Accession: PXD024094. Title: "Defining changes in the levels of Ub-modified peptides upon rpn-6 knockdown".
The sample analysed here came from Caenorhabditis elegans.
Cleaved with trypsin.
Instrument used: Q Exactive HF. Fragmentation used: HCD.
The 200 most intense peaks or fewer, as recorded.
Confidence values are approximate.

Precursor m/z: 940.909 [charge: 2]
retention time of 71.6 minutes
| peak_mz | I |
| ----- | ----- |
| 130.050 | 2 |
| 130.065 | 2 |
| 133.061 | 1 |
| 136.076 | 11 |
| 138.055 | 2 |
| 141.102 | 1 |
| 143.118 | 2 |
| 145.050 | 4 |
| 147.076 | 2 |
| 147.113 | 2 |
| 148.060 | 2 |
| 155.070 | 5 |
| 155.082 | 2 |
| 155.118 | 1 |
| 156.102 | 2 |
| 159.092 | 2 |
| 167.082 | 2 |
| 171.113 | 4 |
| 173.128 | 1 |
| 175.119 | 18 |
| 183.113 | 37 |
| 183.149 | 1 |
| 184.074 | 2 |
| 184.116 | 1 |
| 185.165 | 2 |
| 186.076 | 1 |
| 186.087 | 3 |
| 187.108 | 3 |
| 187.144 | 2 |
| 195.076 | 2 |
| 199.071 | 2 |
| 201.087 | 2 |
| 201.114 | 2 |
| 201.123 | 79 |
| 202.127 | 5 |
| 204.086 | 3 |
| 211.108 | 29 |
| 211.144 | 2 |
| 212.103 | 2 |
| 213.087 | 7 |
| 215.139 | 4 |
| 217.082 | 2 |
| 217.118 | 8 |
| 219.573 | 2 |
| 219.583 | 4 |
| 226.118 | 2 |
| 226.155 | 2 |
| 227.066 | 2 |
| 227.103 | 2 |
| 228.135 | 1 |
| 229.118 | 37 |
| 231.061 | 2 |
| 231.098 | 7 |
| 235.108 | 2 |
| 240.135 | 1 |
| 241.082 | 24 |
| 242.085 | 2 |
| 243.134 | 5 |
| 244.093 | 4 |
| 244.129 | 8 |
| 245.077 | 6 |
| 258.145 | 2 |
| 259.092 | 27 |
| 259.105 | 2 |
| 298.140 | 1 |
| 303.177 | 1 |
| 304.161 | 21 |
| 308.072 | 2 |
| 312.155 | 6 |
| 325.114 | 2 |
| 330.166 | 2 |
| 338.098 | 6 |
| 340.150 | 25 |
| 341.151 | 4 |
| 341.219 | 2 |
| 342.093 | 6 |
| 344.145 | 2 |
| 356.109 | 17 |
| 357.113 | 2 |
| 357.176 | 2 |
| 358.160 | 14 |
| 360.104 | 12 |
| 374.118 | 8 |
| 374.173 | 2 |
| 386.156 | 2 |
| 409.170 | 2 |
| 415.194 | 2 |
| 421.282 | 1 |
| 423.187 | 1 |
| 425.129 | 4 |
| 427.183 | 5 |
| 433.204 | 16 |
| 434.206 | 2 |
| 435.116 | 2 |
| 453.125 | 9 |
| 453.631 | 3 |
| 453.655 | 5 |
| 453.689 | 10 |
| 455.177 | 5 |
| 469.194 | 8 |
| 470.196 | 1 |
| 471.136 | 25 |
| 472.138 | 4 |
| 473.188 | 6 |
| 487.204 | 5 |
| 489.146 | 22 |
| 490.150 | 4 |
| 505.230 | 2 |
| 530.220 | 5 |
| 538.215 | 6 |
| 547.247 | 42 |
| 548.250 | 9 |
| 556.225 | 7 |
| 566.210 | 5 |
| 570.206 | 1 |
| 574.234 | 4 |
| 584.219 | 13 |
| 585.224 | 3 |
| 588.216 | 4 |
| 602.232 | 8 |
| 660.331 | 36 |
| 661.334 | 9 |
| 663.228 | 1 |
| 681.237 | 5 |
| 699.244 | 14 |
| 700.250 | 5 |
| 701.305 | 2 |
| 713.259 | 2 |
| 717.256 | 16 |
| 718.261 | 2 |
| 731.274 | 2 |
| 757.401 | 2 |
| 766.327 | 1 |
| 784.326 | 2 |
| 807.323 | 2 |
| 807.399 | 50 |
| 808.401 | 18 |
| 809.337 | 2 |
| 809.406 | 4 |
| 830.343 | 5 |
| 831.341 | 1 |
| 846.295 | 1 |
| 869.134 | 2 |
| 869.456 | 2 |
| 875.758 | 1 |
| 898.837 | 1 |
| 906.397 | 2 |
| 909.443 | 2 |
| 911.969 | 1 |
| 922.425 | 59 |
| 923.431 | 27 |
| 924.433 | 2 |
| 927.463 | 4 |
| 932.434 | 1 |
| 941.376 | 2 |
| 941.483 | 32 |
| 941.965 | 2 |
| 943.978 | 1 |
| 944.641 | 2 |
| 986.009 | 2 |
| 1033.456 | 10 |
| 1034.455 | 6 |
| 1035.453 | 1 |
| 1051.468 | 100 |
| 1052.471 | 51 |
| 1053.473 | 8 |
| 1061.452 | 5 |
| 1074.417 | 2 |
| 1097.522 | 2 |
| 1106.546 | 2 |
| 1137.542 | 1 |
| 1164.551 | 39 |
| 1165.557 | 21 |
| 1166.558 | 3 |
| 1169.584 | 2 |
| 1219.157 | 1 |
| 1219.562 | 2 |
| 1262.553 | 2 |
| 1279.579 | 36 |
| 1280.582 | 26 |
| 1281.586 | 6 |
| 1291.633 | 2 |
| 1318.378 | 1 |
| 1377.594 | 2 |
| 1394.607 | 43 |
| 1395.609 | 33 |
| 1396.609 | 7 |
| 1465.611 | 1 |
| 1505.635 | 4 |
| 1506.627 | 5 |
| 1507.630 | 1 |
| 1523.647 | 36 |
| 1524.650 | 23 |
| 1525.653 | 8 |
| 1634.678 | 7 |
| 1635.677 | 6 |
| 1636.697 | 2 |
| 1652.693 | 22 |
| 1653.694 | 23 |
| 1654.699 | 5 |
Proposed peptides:
  EVEEDDIEDFLNEER [0.99]
PTMs: none | Formula: C78H117N19O35 | Monoisotopic mass: 1879.7959 Da | Explained intensity: 77% | Bond coverage: 13 of 14 | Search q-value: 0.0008 | Protein match: Suppressor of presenilin-2 (spr-2, Q18240) | Position in protein: 214-228 | Specificity: one end was not made by the enzyme | Order not fixed by the main ion series: E1-V2
Matched peaks: y1 (175.119), y2 (304.161), y3 (433.204), y4 (547.247), y5 (660.331), y6 (807.399), y7 (922.425), y8 (1051.468), y9 (1164.551), y10 (1279.579), y11 (1394.607), y12 (1523.647), y13 (1652.693), b2 (229.118), b3 (358.160), b4 (487.204), b5 (602.232), b6 (717.256), b7 (830.343), b9 (1074.417), y3-H2O (415.194), y4-NH3 (530.220), y8-H2O (1033.456), y10-NH3 (1262.553), y12-H2O (1505.635), y12-NH3 (1506.627), y13-H2O (1634.678), b2-H2O (211.108), b3-H2O (340.150), b4-H2O (469.194), b5-H2O (584.219), b6-H2O (699.244), a2 (201.123), a3 (330.166), a5 (574.234), internal-IE-CO (215.139), internal-ED-CO (217.082), internal-ED-H2O (227.066), internal-LN (228.135), internal-DD (231.061), internal-EE-CO (231.098), internal-EE-H2O (241.082), internal-IE (243.134), internal-NE (244.093), internal-ED (245.077), internal-EE (259.092), internal-EDD-H2O (342.093), internal-DDI (344.145), internal-EED-H2O (356.109), internal-LNE (357.176), internal-EDD (360.104), internal-EED (374.118), internal-VEED (473.188), internal-EEDD (489.146), internal-IEDF (505.230), a2 isotope (202.127), internal-EE-H2O isotope (242.085), b3-H2O isotope (341.151), internal-EED-H2O isotope (357.113), y3 isotope (434.206), b4-H2O isotope (470.196), internal-EEDD isotope (490.150), y4 isotope (548.250), b5-H2O isotope (585.224), y5 isotope (661.334), b6-H2O isotope (700.250), b6 isotope (718.261), y6 isotope (808.401), y6 2nd isotope (809.406), b7 isotope (831.341), y7 isotope (923.431), y7 2nd isotope (924.433), y8-H2O isotope (1034.455), y8-H2O 2nd isotope (1035.453), y8 isotope (1052.471), y8 2nd isotope (1053.473), y9 isotope (1165.557), y9 2nd isotope (1166.558), y10 isotope (1280.582), y10 2nd isotope (1281.586), y11 isotope (1395.609), y11 2nd isotope (1396.609), y12-NH3 isotope (1507.630), y12 isotope (1524.650), y12 2nd isotope (1525.653), y13-H2O isotope (1635.677), y13 isotope (1653.694), y13 2nd isotope (1654.699)